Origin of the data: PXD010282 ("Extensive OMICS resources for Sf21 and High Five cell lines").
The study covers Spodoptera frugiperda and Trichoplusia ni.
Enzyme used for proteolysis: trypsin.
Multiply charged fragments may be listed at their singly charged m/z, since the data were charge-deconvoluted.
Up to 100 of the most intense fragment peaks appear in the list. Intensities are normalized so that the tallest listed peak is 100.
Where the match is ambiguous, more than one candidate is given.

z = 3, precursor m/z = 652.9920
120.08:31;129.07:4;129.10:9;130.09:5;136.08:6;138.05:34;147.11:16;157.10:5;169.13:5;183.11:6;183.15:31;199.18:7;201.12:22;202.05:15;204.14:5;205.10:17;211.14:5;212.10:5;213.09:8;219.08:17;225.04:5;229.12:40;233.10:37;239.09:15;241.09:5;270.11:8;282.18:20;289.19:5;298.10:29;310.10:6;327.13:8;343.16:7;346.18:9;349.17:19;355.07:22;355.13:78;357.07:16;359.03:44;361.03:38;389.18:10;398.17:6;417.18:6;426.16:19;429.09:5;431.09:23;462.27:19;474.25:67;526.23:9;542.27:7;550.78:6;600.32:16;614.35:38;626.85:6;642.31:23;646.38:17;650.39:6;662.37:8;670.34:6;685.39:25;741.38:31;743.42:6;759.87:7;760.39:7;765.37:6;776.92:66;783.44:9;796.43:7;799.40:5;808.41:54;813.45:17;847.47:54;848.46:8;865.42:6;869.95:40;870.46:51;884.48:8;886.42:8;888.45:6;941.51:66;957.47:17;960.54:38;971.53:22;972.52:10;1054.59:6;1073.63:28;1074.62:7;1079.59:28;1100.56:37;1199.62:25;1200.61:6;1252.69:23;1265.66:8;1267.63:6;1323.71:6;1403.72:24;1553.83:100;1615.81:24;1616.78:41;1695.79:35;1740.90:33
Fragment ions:
m/z 147.11: y1 +K
m/z 349.17: y3 +SD
m/z 462.27: y4 +I
m/z 646.38: y6 +AI
m/z 783.44: y7 +H
m/z 870.46: y8 +S
m/z 971.53: y9 +T
m/z 1100.56: y10 +E
m/z 550.78: y10++
m/z 1199.62: y11 +V
m/z 600.32: y11++
m/z 1403.72: y13 +GF
m/z 229.12: b2 +LD
m/z 343.16: b3 +N
m/z 129.10: y1-H2O
m/z 130.09: y1-NH3
m/z 542.27: y10-NH3++
m/z 799.40: y15-NH3++
m/z 201.12: a2
m/z 120.08: immonium F
Candidates, best first:
  LDNPNGFVETSHAIISDK | 99%
Precursor error: -2.4 ppm; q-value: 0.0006; Protein: Protein 4.1 homolog isoform X1 (LOC113494423, A0A7E5VJS5); Protein positions: 1012-1029; Neutral mass: 1955.954 Da; Stretches of unproven order: L1-D2, P4-N5, G6-F7, A13-I14, S16-D17